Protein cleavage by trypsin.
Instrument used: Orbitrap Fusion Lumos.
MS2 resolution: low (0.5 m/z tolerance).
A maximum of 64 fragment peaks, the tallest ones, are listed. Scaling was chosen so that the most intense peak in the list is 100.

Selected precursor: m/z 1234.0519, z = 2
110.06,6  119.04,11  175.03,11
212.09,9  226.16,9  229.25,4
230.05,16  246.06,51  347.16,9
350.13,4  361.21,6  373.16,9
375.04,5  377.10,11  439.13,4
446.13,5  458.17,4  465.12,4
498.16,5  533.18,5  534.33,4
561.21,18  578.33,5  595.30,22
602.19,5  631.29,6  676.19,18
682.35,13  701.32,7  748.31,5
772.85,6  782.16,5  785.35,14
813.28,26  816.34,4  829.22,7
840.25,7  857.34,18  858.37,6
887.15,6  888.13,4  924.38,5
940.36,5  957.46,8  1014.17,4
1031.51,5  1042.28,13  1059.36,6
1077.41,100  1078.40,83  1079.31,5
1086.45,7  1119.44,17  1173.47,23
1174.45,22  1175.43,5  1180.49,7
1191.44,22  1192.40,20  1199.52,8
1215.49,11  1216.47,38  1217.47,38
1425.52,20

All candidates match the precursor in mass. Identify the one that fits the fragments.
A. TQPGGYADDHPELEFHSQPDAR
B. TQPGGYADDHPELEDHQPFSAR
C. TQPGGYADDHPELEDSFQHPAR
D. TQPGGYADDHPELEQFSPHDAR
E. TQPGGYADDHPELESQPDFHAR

D

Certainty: confident, 99%
Ions assigned: 110.06 = immonium H; 175.03 = y1+; 212.09 = b2-H2O+; 230.05 = b2+; 246.06 = y2+; 361.21 = y3+; 498.16 = y4+; 578.33 = y5-NH3+; 595.30 = y5+; 682.35 = y6+; 829.22 = y7+; 887.15 = b9-H2O+; 940.36 = y8-NH3+; 957.46 = y8+; 1042.28 = b10+; 1086.45 = y9+; 1119.44 = y20++; 1199.52 = y10+; 1425.52 = y12+